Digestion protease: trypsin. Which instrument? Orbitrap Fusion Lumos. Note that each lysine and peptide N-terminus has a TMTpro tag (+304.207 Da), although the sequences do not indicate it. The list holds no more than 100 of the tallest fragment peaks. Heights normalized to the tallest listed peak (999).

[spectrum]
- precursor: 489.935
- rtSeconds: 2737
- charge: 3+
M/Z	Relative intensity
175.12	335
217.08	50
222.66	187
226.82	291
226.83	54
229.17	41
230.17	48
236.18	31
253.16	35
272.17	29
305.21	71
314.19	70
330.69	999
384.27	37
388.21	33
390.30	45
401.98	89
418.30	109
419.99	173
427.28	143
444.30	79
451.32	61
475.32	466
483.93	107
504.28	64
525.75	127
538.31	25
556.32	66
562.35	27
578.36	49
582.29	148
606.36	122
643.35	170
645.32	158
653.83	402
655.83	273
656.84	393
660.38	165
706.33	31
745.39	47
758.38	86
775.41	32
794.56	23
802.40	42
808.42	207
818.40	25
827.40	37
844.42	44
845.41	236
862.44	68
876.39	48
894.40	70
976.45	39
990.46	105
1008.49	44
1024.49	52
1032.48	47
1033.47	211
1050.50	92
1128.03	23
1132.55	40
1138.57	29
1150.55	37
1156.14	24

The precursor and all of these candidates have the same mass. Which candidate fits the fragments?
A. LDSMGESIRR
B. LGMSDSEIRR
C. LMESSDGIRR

Result: B, LGMSDSEIRR.

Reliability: 0.99
Fragment matches:
175.12  y1
444.30  y3
222.66  y3^2
660.38  y5
330.69  y5^2
775.41  y6
388.21  y6^2
862.44  y7
1050.50  y9
525.75  y9^2
418.30  b1
475.32  b2
606.36  b3
808.42  b5
1024.49  b7
314.19  y2-NH3
427.28  y3-NH3
556.32  y4-NH3
643.35  y5-NH3
758.38  y6-NH3
844.42  y7-H2O
845.41  y7-NH3
976.45  y8-NH3
1032.48  y9-H2O
1033.47  y9-NH3
390.30  a1
578.36  a3
483.93  parent-H2O^3
217.08  internal-SE
305.21  tag ion